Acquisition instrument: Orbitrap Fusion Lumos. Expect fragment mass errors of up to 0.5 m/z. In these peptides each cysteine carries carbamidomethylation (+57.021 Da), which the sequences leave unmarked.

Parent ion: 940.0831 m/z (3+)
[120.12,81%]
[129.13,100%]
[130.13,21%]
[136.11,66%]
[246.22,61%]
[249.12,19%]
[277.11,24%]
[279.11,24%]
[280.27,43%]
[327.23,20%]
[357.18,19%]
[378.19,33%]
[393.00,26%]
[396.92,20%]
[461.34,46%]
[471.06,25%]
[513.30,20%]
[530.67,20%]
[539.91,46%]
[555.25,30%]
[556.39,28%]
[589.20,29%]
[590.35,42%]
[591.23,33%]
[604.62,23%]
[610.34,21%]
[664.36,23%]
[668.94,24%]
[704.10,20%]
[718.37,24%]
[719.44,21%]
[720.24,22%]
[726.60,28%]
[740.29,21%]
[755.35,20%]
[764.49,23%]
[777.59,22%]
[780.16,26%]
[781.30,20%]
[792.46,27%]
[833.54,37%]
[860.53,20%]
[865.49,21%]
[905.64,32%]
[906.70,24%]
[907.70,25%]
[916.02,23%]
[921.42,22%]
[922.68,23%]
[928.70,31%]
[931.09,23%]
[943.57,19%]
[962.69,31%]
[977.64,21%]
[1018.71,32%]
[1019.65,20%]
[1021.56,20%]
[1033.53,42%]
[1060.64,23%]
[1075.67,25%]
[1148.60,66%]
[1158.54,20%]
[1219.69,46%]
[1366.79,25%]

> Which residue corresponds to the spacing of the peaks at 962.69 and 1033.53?
A gap of 70.84 fits alanine (A), residue mass 71.04.

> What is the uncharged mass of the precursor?
2817.227 Da; that is (m/z − 1.00728) times 3.

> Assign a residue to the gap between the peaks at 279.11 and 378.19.
The observed gap, 99.08, agrees with the residue mass of valine (V), 99.07.

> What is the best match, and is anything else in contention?
T[+79.9663]PVPSTVQANTFEFADAEEDDEVKV (near certain, 98%)

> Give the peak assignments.
120.12 is imm. F | 246.22 is y2 | 279.11 is b2 | 280.27 is b3-H3PO4 | 327.23 is y3-H2O | 378.19 is b3 | 589.20 is y5 | 610.34 is y11++ | 664.36 is b7-H3PO4 | 792.46 is b8-H3PO4 | 833.54 is y7 | 907.70 is p-H3PO4+++ | 943.57 is b9-H2O | 962.69 is y8 | 977.64 is b10-H3PO4 | 1033.53 is y9 | 1075.67 is b10 | 1148.60 is y10 | 1158.54 is b11-H2O | 1219.69 is y11 | 1366.79 is y12

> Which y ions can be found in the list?
y2, y5, y7, y8, y9, y10, y11 and y12.

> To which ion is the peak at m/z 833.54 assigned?
The ion y7 gives the peak at m/z 833.54; it corresponds to the last 7 residues (EDDEVKV), charge 1+.

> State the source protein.
Cdc42 effector protein 1 (CDC42EP1, Q00587), residues 367 to 391.

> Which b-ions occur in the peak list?
b2, b3 and b10.